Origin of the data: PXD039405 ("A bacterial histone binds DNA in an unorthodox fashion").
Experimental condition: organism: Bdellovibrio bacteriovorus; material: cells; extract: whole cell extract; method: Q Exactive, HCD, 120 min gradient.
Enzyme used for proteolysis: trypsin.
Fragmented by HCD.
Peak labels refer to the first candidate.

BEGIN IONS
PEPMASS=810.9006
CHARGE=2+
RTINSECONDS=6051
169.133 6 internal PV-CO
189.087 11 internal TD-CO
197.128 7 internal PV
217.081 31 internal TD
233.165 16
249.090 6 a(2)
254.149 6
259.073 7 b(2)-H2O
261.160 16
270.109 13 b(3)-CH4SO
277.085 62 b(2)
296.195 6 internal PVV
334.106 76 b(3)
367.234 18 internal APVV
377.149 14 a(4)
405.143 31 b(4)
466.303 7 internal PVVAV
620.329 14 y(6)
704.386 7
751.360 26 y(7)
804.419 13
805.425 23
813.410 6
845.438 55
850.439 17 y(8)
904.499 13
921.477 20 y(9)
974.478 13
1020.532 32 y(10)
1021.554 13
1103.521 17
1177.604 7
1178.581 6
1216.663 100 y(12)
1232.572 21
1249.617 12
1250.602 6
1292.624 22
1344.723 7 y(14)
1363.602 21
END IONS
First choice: M[Oxidation]EGAPVVAVMTDASVK
Assignment confidence: 99%
Modified residues: oxidation on M1; Elemental formula: C68H117N17O24S2; Mass error: -2.0 ppm; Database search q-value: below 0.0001; Observed mass: 1619.787 Da; Order taken from the database: M1-E2, P5-V6, T11-K16